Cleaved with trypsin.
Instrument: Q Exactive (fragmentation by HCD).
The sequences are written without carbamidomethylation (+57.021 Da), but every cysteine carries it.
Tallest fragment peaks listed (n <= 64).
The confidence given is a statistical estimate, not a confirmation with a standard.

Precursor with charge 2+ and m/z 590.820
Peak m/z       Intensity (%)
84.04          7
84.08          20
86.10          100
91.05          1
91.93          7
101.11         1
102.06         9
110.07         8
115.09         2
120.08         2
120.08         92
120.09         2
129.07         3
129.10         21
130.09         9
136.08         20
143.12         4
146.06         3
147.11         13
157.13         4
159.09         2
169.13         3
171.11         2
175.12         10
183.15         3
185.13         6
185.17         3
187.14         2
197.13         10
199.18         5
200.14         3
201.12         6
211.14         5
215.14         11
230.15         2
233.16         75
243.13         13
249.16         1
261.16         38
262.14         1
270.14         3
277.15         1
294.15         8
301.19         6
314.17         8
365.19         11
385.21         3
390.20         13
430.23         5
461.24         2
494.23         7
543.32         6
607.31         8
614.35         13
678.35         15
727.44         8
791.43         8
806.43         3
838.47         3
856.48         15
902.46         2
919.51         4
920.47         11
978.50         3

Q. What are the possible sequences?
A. FLEIALEAM[Oxidation]K 0.99

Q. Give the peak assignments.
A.
| m/z | ion |
|---|---|
| 84.04 | Imm-E-H2O |
| 84.08 | Imm-K-NH3 |
| 86.10 | Imm-L/I |
| 101.11 | Imm-K |
| 102.06 | Imm-E |
| 120.08 | Imm-F |
| 129.10 | y1-H2O |
| 130.09 | y1-NH3 |
| 147.11 | y1 |
| 157.13 | int IA-CO |
| 185.13 | int IA |
| 215.14 | int LE-CO |
| 230.15 | y2-CH4SO |
| 233.16 | a2 |
| 243.13 | int LE |
| 261.16 | b2 |
| 294.15 | y2 |
| 301.19 | y3-CH4SO |
| 314.17 | int EIA |
| 365.19 | y3 |
| 385.21 | int ALEA |
| 390.20 | b3 |
| 430.23 | y4-CH4SO |
| 494.23 | y4 |
| 543.32 | y5-CH4SO |
| 607.31 | y5 |
| 614.35 | y6-CH4SO |
| 678.35 | y6 |
| 727.44 | y7-CH4SO |
| 791.43 | y7 |
| 856.48 | y8-CH4SO |
| 902.46 | y8-H2O |
| 920.47 | y8 |